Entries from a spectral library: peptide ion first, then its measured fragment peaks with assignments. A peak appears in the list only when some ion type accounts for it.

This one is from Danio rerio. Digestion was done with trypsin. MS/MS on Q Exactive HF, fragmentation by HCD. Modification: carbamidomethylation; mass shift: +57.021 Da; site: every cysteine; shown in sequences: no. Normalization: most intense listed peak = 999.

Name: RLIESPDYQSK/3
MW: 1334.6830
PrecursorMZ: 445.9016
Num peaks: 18
129.103 999 y1-H2O
130.086 347 y1-NH3
136.076 933 imm. Y
147.113 920 y1
234.147 92 y2
270.192 103 b2
311.642 95 y5-H2O^2
344.196 104 y3-H2O
345.178 98 y3-NH3
355.282 130 a3
369.178 313 y6^2
383.278 226 b3
512.324 423 b4
525.266 208 y4
571.360 133 a5
599.355 222 b5
640.297 251 y5
737.348 283 y6
Assignment confidence: secure, 99%

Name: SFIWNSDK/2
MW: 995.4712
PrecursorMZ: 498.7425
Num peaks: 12
120.081 941 imm. F
129.102 741 y1-H2O
130.087 256 y1-NH3
147.113 308 y1
159.092 217 imm. W
207.113 999 a2
235.108 404 b2
300.172 92 internal-IW
349.173 120 y3
463.215 128 y4
649.298 616 y5
762.383 477 y6
Assignment confidence: secure, 99%